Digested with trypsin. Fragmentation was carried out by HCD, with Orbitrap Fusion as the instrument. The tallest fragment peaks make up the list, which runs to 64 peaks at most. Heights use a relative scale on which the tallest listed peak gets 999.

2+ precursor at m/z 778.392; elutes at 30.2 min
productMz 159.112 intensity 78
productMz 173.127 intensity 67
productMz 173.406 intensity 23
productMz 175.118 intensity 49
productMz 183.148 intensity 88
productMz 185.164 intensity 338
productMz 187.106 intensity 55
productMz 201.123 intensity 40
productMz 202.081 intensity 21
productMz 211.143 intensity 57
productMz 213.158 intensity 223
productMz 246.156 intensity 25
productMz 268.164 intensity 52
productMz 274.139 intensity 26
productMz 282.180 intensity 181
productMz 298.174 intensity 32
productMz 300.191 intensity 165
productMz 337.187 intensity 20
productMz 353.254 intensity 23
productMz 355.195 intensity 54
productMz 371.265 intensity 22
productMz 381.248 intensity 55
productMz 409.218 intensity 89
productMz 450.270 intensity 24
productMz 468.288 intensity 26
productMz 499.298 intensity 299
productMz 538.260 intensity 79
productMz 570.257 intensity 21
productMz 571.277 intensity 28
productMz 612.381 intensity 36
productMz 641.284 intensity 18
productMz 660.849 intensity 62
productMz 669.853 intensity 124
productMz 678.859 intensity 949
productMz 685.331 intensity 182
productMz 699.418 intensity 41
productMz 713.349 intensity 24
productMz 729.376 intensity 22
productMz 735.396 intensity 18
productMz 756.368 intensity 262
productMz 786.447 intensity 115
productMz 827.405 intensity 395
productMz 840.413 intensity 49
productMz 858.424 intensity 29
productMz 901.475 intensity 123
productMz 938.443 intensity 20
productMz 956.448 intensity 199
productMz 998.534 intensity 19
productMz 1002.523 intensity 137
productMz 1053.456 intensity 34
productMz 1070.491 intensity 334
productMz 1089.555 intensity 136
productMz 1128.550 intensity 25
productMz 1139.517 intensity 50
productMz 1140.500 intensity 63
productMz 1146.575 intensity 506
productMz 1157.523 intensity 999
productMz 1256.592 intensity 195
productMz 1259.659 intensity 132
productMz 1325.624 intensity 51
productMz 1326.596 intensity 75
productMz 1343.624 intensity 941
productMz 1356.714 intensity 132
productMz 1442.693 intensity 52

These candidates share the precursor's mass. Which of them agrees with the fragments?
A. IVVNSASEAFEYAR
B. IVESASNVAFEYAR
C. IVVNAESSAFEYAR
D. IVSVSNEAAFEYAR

Answer: D
For the b and y ions, the match counts are 9 for A, 9 for B, 9 for C and 16 for D.

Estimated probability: 0.99
Marked peaks: internal-VS-CO (159.112), y1+ (175.118), a2+ (185.164), internal-VS (187.106), internal-SN (202.081), b2+ (213.158), y2+ (246.156), internal-SVS (274.139), b3-H2O+ (282.180), b3+ (300.191), b4-H2O+ (381.248), y3+ (409.218), y4+ (538.260), y10-H2O++ (570.257), y5+ (685.331), b7+ (729.376), y6+ (756.368), y7+ (827.405), y8-H2O+ (938.443), y8+ (956.448), y9-NH3+ (1053.456), y9+ (1070.491), y10-H2O+ (1139.517), y10-NH3+ (1140.500), y10+ (1157.523), y11+ (1256.592), y12-H2O+ (1325.624), y12-NH3+ (1326.596), y12+ (1343.624), y13+ (1442.693)